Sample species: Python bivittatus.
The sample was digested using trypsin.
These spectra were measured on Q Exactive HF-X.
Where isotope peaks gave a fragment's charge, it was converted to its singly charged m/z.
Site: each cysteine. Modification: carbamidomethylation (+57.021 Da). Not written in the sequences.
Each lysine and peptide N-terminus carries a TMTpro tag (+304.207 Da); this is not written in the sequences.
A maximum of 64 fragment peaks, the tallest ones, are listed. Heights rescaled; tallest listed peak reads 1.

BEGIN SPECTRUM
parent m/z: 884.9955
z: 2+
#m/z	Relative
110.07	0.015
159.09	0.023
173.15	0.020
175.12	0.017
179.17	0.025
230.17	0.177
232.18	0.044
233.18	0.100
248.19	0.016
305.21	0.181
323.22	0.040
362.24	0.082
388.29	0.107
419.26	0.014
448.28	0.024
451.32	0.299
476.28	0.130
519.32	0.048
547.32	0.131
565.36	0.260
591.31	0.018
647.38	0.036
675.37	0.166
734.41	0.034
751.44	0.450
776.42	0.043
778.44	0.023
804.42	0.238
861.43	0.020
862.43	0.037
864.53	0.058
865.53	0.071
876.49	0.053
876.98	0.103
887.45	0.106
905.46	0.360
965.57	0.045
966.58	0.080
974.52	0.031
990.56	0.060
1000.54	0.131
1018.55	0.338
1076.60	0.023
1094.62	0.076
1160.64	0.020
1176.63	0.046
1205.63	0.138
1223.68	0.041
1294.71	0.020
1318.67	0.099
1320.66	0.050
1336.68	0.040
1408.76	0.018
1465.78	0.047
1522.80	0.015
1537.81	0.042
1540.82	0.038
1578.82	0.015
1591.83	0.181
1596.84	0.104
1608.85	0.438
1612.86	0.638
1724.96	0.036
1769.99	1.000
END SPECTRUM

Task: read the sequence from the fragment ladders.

From precursor m/z 884.9955 and charge 2+, the neutral mass comes to 1767.976 Da.

With water plus a proton (19.018) as the starting point, the y ladder from the C-terminus reads:
y1 451.32: +432.30 = K(+304.21)
y2 565.36: +114.04 = N
y3 751.44: +186.08 = W
y4 864.53: +113.09 = L/I
y5 965.57: +101.04 = T
y6 1094.62: +129.05 = E
The whole peptide (MH+) lies 674.36 above the last y ion, matching a gap, not read here

Reading the b ions from the N-terminus, with a proton (1.007) as the start:
b1 362.24: +361.23 = G with the terminal +304.21
b2 476.28: +114.04 = N
b3 547.32: +71.04 = A
b4 675.37: +128.05 = Q
b5 804.42: +129.05 = E
b6 905.46: +101.04 = T
b7 1018.55: +113.09 = L/I
b9 1318.67: +300.12 = a mass that would fit H + Y, or N + W
How far from the last b ion to MH+ minus water? 432.30 = K(+304.21)

The matching peptide is GNAQETIWNK; 1767.976 Da is its calculated mass. The ladders do not distinguish L from I.

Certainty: 0.99
What each peak is:
imm. W: 159.09
whole tag: 305.21
b1+: 362.24
a2+: 448.28
y1+: 451.32
b2+: 476.28
a3+: 519.32
b3+: 547.32
y2+: 565.36
a4+: 647.38
b4+: 675.37
y3-NH3+: 734.41
y3+: 751.44
a5+: 776.42
b5+: 804.42
y4+: 864.53
b6-H2O+: 887.45
b6+: 905.46
y5+: 965.57
a7+: 990.56
b7-H2O+: 1000.54
b7+: 1018.55
y6-H2O+: 1076.60
y6+: 1094.62
b9+: 1318.67